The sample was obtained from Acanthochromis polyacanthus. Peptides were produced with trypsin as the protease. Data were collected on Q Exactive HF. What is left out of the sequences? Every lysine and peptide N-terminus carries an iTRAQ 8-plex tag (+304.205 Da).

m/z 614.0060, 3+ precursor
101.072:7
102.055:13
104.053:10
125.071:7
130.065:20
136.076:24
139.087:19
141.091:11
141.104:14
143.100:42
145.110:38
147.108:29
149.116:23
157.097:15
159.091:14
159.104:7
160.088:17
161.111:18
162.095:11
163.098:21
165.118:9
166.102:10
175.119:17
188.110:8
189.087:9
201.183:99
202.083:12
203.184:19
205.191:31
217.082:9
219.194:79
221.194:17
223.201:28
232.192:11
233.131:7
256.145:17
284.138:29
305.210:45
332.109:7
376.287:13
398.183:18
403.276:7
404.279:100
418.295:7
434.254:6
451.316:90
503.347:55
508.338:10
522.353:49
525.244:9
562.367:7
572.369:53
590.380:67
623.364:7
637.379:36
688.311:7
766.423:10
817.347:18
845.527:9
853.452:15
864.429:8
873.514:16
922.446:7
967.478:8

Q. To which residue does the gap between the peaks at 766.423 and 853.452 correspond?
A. Gap 87.029: serine (S), residue mass 87.032.

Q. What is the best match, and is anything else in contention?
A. VVSPWNSEDAK
Certainty: 0.99
Alternative assignments: none

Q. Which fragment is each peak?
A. y1+ 451.316 | y2+ 522.353 | y3+ 637.379 | y4+ 766.423 | y5+ 853.452 | b1+ 404.279 | b2+ 503.347 | b3+ 590.380 | b5+ 873.514 | b3-H2O+ 572.369 | a1+ 376.287 | int. SED 332.109 | int. PWN 398.183 | immonium E 102.055 | immonium W 159.091 | whole tag 305.210

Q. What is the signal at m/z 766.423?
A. m/z 766.423, ion y4+, the last 4 residues (EDAK), charge 1+.

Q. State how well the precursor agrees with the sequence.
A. Against the calculated m/z of 614.0069, the error is -1.4 ppm.

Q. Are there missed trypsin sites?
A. It has none.

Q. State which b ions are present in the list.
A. b1, b2, b3 and b5.